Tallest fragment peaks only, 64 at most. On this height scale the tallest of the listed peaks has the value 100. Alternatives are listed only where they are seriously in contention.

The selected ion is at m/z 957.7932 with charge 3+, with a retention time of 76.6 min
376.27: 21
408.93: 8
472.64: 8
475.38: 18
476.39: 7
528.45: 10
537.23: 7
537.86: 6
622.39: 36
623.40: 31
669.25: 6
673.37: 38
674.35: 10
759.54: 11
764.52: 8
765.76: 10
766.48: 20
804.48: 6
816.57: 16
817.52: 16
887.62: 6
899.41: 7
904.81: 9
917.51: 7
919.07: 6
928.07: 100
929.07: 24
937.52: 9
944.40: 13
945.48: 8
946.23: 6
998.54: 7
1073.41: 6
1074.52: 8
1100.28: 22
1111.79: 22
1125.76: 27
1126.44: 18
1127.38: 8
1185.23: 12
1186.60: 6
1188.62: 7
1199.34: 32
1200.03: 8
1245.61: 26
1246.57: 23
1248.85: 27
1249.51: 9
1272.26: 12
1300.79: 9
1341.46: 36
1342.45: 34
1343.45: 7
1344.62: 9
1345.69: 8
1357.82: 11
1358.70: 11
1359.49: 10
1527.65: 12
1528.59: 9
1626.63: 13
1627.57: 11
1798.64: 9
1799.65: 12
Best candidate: (+229.16)-VGTGEPC(+125.05)C(+125.05)DWVGDEGAGHFVK(+229.16)
P(correct): 0.99
Modified residues: a TMT 6/10/11-plex tag on the N-terminus, N-ethylmaleimide on C7, N-ethylmaleimide on C8 and a TMT 6/10/11-plex tag on K21
Mass error: +5.9 ppm
Cleavages seen: 15 of 20
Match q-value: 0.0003
Protein's organism: Mus musculus
Order taken from the database: G2-E5, P6-C7, C8-D9
Peak identities:
376.27	y(1)
408.93	y(5) 2+
475.38	y(2)
476.39	y(2) M+1
537.23	y(8) 2+
622.39	y(3)
673.37	b(5)
674.35	b(5) M+1
759.54	y(4)
764.52	b(10) 2+
765.76	y(12) 2+
816.57	y(5)
887.62	y(6)
937.52	y(14) 2+
944.40	y(7)
945.48	y(7) M+1
998.54	b(7)
1100.28	y(16) 2+
1125.76	b(18) 2+
1188.62	y(9)
1199.34	b(19) 2+
1245.61	y(10)
1246.57	y(10) M+1
1248.85	b(20) 2+
1272.26	y(20) 2+
1341.46	b(9)
1342.45	b(9) M+1
1344.62	y(11)
1345.69	y(11) M+1
1527.65	b(10)
1528.59	b(10) M+1
1626.63	b(11)
1627.57	b(11) M+1
1798.64	b(13)
1799.65	b(13) M+1

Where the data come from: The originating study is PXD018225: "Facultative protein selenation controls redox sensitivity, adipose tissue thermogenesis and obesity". The sample material stems from Mus musculus. Cleavage enzyme: trypsin. Instrument: LTQ Orbitrap Velos; fragmentation: CID. Fragment tolerance: 0.5 m/z.